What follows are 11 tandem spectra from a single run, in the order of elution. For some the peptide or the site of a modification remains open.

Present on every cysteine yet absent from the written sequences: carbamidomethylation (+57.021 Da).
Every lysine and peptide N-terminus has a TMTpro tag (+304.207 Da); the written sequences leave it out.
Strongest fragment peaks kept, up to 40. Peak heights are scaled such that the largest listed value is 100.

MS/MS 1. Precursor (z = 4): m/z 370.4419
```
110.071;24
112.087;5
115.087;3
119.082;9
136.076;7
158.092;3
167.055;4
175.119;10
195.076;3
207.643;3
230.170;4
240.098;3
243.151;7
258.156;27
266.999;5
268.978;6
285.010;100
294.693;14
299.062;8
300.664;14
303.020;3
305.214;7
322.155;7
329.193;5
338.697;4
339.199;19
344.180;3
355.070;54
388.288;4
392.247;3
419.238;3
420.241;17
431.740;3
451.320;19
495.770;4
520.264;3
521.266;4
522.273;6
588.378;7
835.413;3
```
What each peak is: [(112.087, "immonium R-NH3"), (158.092, "y1-NH3"), (175.119, "y1"), (243.151, "y4(2+)"), (300.664, "y5(2+)"), (305.214, "cleaved tag"), (329.193, "y3")]
Candidate: RGMDDDRGPR (0.90)
From protein: Eukaryotic translation initiation factor 3 subunit A (EIF3A, Q14152)
Protein's organism: Homo sapiens

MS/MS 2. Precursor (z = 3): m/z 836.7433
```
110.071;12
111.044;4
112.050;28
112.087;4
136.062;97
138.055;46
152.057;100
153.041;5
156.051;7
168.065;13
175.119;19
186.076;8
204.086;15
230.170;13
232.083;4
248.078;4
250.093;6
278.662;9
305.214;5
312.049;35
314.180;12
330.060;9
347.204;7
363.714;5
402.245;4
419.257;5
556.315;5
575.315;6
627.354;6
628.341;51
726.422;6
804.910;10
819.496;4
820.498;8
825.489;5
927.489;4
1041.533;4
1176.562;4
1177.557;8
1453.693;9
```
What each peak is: [(110.071, "immonium H"), (112.087, "immonium R-NH3"), (175.119, "y1"), (278.662, "b2(2+)"), (305.214, "cleaved tag"), (314.180, "b3(2+)"), (363.714, "b4(2+)"), (402.245, "y3"), (419.257, "b1"), (556.315, "b2"), (627.354, "b3"), (628.341, "y5"), (726.422, "b4"), (825.489, "b5"), (927.489, "y8"), (1041.533, "y9")]
Candidate: NHAVVCQGCHNAIDPEVQR (0.99)
From protein: Testin (TES, Q9UGI8)
Protein's organism: Homo sapiens

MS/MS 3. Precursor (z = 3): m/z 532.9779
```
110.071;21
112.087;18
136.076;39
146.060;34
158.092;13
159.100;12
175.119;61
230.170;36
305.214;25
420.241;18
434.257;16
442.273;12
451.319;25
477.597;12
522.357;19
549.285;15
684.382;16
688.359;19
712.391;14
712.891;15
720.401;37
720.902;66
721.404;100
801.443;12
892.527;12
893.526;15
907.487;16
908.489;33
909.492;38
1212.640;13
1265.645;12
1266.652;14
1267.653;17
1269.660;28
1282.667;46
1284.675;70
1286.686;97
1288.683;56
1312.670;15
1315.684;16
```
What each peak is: [(112.087, "immonium R-NH3"), (305.214, "cleaved tag"), (434.257, "b1"), (451.319, "y1"), (522.357, "y2"), (549.285, "b2"), (688.359, "b3-NH3"), (801.443, "b4-NH3")]
Candidate: EDRLEQAK (0.90)
From protein: Stimulator of interferon genes protein (STING1, Q86WV6)
Protein's organism: Homo sapiens

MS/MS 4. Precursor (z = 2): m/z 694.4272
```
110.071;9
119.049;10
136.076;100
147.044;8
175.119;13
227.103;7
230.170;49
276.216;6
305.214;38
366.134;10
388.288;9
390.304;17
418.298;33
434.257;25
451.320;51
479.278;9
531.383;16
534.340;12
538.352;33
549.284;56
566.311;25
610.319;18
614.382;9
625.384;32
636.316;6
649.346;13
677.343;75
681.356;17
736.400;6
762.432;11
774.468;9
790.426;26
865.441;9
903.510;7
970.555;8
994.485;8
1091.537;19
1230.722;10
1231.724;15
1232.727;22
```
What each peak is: [(136.076, "immonium Y"), (305.214, "cleaved tag"), (390.304, "a1"), (418.298, "b1"), (451.320, "y1"), (531.383, "b2"), (614.382, "y2"), (774.468, "b5"), (970.555, "y6")]
Candidate: LLGEGYK (0.55); or LLMSSTK (0.05); or other (0.40)
The evidence is split between these peptides.

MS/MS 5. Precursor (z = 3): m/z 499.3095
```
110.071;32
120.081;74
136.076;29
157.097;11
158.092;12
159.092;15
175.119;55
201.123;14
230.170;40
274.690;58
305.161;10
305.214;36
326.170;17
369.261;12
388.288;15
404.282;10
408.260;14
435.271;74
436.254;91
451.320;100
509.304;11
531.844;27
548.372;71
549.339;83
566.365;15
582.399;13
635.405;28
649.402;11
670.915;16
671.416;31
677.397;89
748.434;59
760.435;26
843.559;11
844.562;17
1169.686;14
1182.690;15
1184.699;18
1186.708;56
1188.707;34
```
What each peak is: [(201.123, "internal-IS"), (274.690, "y2(2+)"), (305.214, "cleaved tag"), (408.260, "a1"), (436.254, "b1"), (451.320, "y1"), (548.372, "y2"), (549.339, "b2"), (635.405, "y3"), (649.402, "a3"), (677.397, "b3"), (748.434, "b4")]
Candidate: MLQAISPK (0.85); or MLQALSPK (0.10)
The sequence fits with Ile and with Leu.

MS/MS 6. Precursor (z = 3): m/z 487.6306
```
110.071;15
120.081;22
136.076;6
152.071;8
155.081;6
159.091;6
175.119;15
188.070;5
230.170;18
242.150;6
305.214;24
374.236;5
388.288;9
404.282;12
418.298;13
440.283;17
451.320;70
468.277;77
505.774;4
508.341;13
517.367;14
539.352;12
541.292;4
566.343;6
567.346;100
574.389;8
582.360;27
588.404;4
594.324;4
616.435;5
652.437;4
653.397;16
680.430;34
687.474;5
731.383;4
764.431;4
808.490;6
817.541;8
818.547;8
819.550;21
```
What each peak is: [(136.076, "immonium Y"), (242.150, "internal-LQ"), (305.214, "cleaved tag"), (440.283, "a1"), (451.320, "y1"), (468.277, "b1"), (539.352, "a2"), (567.346, "b2"), (582.360, "y2"), (652.437, "a3"), (653.397, "y3"), (680.430, "b3"), (764.431, "y4-NH3"), (808.490, "b4")]
Candidate: YVLQAMK (0.99)
From protein: Mitochondrial import inner membrane translocase subunit TIM14 (DNAJC19, Q96DA6)
Protein's organism: Homo sapiens

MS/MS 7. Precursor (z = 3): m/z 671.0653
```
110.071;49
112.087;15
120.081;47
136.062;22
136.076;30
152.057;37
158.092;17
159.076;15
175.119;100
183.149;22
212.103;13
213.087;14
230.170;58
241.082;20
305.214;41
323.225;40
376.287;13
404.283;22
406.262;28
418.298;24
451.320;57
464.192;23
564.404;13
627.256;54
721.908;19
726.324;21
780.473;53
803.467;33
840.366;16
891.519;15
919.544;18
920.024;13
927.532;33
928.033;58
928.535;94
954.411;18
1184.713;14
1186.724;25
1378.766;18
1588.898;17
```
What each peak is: [(112.087, "immonium R-NH3"), (158.092, "y1-NH3"), (175.119, "y1"), (305.214, "cleaved tag"), (406.262, "b1"), (721.908, "b11(2+)"), (780.473, "y7"), (803.467, "y15(2+)"), (919.544, "y8-NH3"), (1378.766, "y13-NH3"), (1588.898, "y15-NH3")]
Candidate: TPLGSAMLRPNPILAR (0.90)
From protein: NF-kappa-B inhibitor beta (NFKBIB, Q15653)
Protein's organism: Homo sapiens

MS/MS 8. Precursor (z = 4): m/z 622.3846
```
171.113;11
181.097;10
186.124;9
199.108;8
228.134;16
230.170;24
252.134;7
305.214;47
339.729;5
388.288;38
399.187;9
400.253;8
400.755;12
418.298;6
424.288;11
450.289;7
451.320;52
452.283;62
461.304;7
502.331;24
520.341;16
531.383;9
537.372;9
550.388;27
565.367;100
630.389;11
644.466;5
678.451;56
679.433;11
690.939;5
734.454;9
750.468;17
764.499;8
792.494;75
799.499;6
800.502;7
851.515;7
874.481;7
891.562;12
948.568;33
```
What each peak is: [(171.113, "internal-PT-CO"), (181.097, "internal-PT-H2O"), (199.108, "internal-PT"), (228.134, "internal-LN"), (305.214, "cleaved tag"), (399.187, "internal-PTAE"), (424.288, "a1"), (451.320, "y1"), (452.283, "b1"), (502.331, "internal-SK-H2O"), (520.341, "internal-SK"), (537.372, "a2"), (550.388, "y2"), (565.367, "b2"), (678.451, "b3"), (679.433, "y3"), (690.939, "y7(2+)"), (734.454, "y8(2+)"), (750.468, "y4"), (764.499, "a4"), (792.494, "b4"), (851.515, "y5"), (891.562, "b5"), (948.568, "y6")]
Candidate: FILNVQSKPTAEVK (0.99)
From protein: Titin (TTN, Q8WZ42)
Protein's organism: Homo sapiens

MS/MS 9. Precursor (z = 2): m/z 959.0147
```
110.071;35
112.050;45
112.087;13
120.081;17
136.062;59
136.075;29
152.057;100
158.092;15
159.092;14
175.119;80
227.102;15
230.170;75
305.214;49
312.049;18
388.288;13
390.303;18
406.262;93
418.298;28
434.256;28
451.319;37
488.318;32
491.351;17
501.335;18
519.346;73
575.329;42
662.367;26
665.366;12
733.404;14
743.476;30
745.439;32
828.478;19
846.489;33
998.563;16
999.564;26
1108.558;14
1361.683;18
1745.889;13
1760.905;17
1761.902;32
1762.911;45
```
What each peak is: [(112.087, "immonium R-NH3"), (158.092, "y1-NH3"), (175.119, "y1"), (305.214, "cleaved tag"), (406.262, "a1"), (434.256, "b1"), (488.318, "y4"), (519.346, "a2"), (662.367, "b3"), (998.563, "y10")]
Candidate: ELDQEPGAGLDSLIR (0.90)
From protein: Integrin beta-1-binding protein 2 (ITGB1BP2, Q9UKP3)
Protein's organism: Homo sapiens

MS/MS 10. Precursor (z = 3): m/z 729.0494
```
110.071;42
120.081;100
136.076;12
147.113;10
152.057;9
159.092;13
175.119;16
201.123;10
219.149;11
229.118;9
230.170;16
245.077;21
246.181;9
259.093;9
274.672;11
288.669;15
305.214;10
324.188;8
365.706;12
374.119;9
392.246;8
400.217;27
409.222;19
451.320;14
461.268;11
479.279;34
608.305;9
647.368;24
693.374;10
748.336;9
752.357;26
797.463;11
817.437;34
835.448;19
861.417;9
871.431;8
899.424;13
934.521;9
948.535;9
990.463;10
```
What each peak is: [(110.071, "immonium H"), (120.081, "immonium F"), (175.119, "y1"), (305.214, "cleaved tag"), (392.246, "a1"), (693.374, "b4"), (797.463, "y8-CH4SO"), (934.521, "y9-CH4SO")]
Candidate: DTTALSFFHM[Oxidation]LNGAALR (0.60); or other (0.40)

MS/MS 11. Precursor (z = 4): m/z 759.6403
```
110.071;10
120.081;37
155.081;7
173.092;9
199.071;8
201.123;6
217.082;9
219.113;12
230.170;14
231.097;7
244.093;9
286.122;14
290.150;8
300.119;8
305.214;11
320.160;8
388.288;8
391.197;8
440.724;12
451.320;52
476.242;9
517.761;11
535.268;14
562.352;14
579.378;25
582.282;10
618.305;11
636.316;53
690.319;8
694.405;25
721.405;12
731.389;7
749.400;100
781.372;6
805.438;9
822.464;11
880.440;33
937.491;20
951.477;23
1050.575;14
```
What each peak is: [(120.081, "immonium F"), (155.081, "internal-AT-H2O"), (173.092, "internal-AT"), (199.071, "internal-DT-H2O"), (201.123, "internal-VT"), (217.082, "internal-DT"), (219.113, "internal-AF"), (231.097, "internal-TE"), (244.093, "internal-DQ"), (290.150, "internal-AFA"), (305.214, "cleaved tag"), (320.160, "internal-TAF"), (391.197, "internal-TAFA"), (451.320, "y1"), (535.268, "b2"), (562.352, "y2-NH3"), (579.378, "y2"), (618.305, "b3-H2O"), (636.316, "b3"), (694.405, "y3"), (721.405, "a4"), (731.389, "b4-H2O"), (749.400, "b4"), (805.438, "y4-NH3"), (822.464, "y4"), (880.440, "b5"), (937.491, "y5"), (951.477, "b6"), (1050.575, "y6")]
Candidate: DDTIMATESEVTAFAVLDQDQK (0.99)
From protein: Adenosine kinase (ADK, P55263)
Protein's organism: Homo sapiens

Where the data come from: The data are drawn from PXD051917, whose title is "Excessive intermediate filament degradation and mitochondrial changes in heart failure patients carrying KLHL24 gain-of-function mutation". Source species: Homo sapiens. Digestion of the proteins employed trypsin. Which instrument and fragmentation? Orbitrap Exploris 480 and HCD.